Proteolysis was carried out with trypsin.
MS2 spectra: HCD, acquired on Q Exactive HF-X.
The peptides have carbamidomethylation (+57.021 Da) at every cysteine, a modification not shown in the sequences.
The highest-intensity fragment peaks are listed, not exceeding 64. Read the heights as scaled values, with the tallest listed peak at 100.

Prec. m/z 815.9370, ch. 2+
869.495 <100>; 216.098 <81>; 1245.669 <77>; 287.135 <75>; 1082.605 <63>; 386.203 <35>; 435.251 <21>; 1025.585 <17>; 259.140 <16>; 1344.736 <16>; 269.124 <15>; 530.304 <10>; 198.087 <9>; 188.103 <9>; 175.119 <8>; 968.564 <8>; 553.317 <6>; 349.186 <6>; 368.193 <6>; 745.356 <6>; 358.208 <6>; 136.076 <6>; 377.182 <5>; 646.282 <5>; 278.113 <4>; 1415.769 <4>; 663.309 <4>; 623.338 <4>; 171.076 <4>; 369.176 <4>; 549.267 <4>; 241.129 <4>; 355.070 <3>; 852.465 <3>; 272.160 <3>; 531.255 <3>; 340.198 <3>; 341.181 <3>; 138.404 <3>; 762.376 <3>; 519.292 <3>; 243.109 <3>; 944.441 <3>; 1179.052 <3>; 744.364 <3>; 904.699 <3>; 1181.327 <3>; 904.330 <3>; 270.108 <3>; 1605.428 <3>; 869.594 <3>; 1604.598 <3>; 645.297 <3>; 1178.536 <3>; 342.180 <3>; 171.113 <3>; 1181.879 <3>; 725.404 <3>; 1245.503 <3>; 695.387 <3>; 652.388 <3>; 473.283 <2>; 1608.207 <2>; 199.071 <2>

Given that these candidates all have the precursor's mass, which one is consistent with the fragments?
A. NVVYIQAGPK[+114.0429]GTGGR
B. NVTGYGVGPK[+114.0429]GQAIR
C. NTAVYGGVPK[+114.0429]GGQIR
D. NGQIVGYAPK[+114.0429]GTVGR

NTAVYGGVPK[+114.0429]GGQIR, candidate C. Matched b and y ion counts: 1 for A, 1 for B, 18 for C and 1 for D.

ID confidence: very high, 99%
Annotation:
ion	m/z
y1	175.119
y4	473.283
y5	530.304
y7	869.495
y7++	435.251
y8	968.564
y9	1025.585
y10	1082.605
y11	1245.669
y11++	623.338
y12	1344.736
y13	1415.769
b2	216.098
b3	287.135
b4	386.203
b5	549.267
b7	663.309
b8	762.376
y7-NH3	852.465
b2-H2O	198.087
b2-NH3	199.071
b3-H2O	269.124
b3-NH3	270.108
b4-H2O	368.193
b4-NH3	369.176
b5-H2O	531.255
b7-H2O	645.297
b7-NH3	646.282
b8-H2O	744.364
b8-NH3	745.356
a2	188.103
a3	259.140
a4	358.208
internal-AV	171.113
internal-GGQ	243.109
internal-TAV	272.160
internal-YGG	278.113
internal-PK[+114.0429]	340.198
internal-VYGG	377.182
internal-PK[+114.0429]GGQI	695.387
immonium Y	136.076